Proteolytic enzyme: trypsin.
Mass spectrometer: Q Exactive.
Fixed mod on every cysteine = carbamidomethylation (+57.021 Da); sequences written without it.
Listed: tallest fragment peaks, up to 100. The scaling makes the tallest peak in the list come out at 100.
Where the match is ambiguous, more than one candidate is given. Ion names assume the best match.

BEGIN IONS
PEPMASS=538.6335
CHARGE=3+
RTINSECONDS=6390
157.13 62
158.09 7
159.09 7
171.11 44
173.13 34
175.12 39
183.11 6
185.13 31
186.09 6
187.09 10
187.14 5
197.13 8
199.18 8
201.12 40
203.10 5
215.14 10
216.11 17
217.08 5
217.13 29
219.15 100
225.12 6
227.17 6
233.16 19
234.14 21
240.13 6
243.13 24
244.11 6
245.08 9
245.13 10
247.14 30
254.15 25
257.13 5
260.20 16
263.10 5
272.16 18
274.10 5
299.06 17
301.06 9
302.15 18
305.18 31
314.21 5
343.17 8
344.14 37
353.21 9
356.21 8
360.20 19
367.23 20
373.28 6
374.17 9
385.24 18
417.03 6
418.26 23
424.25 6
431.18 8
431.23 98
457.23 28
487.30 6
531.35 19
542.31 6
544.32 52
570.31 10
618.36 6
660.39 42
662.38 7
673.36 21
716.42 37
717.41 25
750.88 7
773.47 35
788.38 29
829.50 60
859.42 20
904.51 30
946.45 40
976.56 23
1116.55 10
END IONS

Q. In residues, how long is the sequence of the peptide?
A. Length: 16 residues.

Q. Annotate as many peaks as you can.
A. y1 = 175.12, y3 = 360.20, y4 = 431.23, y5 = 544.32, y6 = 673.36, y7 = 788.38, y8 = 859.42, y9 = 946.45, y11 = 1116.55, b2 = 185.13, b3 = 272.16, b4 = 385.24, y1-NH3 = 158.09, y3-NH3 = 343.17, b3-H2O = 254.15, b4-H2O = 367.23, a2 = 157.13, internal SAD = 274.10, internal ISI = 314.21

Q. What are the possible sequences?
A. AISIIGLSADEIANAR
P(correct): 99%

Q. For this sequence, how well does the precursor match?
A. The m/z calculates to 538.6334, so the error is +0.1 ppm.

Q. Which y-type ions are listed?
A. y1, y3, y4, y5, y6, y7, y8, y9 and y11.

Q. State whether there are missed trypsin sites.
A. No.

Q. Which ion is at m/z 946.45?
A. What appears at m/z 946.45 is y9, namely the last 9 residues (SADEIANAR), charge 1+.